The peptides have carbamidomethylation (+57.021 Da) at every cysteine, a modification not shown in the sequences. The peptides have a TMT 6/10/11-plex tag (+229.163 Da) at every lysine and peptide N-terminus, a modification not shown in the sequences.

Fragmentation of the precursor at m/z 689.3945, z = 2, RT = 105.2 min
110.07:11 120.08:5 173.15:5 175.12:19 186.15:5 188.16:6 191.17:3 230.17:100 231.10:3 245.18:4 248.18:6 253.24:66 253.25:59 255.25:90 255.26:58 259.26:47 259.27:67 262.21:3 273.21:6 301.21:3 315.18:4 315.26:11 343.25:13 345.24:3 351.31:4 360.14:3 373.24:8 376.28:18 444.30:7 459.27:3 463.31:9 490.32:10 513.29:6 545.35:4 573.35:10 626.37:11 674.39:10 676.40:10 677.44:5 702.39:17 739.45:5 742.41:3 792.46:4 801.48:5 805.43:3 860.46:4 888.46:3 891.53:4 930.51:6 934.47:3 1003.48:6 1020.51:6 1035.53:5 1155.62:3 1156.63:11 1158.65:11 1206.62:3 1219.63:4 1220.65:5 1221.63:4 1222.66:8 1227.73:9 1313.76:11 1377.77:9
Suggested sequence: LTEEWNK [90%]
Molecular formula: C57[13C]8H102N12[15N]2O18
Error: +2.8 ppm
Bond coverage: 6 of 6
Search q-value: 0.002
Protein: Small ribosomal subunit protein mS26 (MGAL_10B042736, A0A8B6G6M6)
Protein positions: 108-114
Species: Mytilus galloprovincialis
Matched peaks: 376.28 y1; 490.32 y2; 676.40 y3; 805.43 y4; 934.47 y5; 1035.53 y6; 343.25 b1; 444.30 b2; 573.35 b3; 702.39 b4; 888.46 b5; 315.26 a1; 545.35 a3; 674.39 a4; 230.17 cleaved tag

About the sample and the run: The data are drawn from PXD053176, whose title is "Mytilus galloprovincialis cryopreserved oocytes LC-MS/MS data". organism=Mytilus galloprovincialis. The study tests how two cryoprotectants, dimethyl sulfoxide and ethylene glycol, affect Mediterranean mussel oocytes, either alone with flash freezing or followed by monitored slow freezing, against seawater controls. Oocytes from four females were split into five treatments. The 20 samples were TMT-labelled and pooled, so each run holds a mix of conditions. The sample: material: oocytes; multiplexed conditions: seawater control, DMSO 1.5 M, ethylene glycol 1.5 M, each cryoprotectant with flash freezing or monitored slow freezing; fraction: 4. The protease here was trypsin. Tandem mass spectra were obtained on LTQ Orbitrap Elite.